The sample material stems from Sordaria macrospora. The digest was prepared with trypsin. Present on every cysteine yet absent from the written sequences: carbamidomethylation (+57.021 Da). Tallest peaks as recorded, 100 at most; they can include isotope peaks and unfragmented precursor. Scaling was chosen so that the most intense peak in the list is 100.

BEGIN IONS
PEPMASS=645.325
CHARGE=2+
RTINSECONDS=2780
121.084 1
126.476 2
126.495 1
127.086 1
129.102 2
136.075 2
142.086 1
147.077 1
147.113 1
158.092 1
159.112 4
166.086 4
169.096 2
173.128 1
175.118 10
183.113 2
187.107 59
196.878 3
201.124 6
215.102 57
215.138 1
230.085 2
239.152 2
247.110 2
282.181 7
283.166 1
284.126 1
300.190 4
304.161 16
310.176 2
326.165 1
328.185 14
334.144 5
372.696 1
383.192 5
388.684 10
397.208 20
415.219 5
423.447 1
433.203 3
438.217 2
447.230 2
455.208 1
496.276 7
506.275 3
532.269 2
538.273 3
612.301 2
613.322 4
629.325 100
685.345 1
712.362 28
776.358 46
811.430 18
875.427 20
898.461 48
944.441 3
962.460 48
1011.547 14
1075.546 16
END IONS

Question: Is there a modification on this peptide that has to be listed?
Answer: Yes, modified as follows: oxidation on M6.

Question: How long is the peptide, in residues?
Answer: Peptide length = 11 residues.

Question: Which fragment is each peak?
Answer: y1+ 175.118 | y2+ 304.161 | y3+ 433.203 | y4+ 532.269 | y5+ 629.325 | y6+ 776.358 | y6++ 388.684 | y7+ 875.427 | y7++ 438.217 | y8+ 962.460 | y9+ 1075.546 | y9++ 538.273 | b2+ 215.102 | b3+ 328.185 | b4+ 415.219 | y1-NH3+ 158.092 | y5-NH3+ 612.301 | y6-CH4SO+ 712.362 | y7-CH4SO+ 811.430 | y8-CH4SO+ 898.461 | y8-H2O+ 944.441 | y9-CH4SO+ 1011.547 | y9-CH4SO++ 506.275 | b3-H2O+ 310.176 | b4-H2O+ 397.208 | b5-H2O+ 496.276 | a2+ 187.107 | a3+ 300.190 | precursor-CH4SO++ 613.322 | internal LS-CO 173.128 | internal LS-H2O 183.113 | internal LS 201.124 | internal VM(+15.99) 247.110 | internal SVM(+15.99) 334.144 | internal LSVM(+15.99) 447.230

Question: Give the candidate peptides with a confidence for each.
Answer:
1. DVLSVM(+15.99)PVEER: 99%